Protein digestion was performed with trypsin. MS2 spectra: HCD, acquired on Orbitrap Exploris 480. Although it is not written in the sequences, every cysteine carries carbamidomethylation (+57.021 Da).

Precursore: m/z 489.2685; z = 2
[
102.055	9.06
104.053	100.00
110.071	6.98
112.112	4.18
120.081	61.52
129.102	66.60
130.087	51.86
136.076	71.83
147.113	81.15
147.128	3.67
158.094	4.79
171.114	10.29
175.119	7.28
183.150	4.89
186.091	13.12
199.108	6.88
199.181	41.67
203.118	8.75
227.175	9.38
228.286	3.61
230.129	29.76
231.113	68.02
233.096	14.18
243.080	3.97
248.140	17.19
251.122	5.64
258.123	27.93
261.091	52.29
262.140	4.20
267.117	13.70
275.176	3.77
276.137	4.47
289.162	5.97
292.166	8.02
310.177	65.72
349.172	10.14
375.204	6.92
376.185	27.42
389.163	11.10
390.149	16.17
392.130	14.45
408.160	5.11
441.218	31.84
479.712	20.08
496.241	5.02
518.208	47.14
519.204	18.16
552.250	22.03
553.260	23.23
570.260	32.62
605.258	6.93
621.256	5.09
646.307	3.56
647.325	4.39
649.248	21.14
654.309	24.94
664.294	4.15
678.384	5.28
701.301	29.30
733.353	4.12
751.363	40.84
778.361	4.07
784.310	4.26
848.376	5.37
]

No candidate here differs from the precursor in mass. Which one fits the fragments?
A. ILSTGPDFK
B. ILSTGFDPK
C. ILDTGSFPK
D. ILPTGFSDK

Option: D; peptide: ILPTGFSDK.

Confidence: 99%
Fragment annotation: y1 147.113, y1-H2O 129.102, immonium F 120.081, y1-NH3 130.087, a2 199.181, y7 751.363, y7^2 376.185, y6 654.309, y5 553.260, y3 349.172, b2 227.175, internal PTGFSD 605.258, y4 496.241, y2 262.140, y7-H2O 733.353